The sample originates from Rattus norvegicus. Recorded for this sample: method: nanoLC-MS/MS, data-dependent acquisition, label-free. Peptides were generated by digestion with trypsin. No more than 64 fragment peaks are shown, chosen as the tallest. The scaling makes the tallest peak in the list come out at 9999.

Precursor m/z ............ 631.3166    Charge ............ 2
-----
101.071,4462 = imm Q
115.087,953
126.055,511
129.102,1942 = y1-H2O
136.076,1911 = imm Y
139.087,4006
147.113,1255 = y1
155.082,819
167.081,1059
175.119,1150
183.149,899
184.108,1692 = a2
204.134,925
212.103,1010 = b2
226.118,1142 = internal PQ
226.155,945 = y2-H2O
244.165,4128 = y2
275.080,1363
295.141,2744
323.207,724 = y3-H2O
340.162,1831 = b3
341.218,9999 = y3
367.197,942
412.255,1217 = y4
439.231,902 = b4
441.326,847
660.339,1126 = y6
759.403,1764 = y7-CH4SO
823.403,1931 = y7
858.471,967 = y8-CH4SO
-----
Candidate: [Carbamidomethyl]-GPQVYTM[Oxidation]APPK
Est. probability: 75%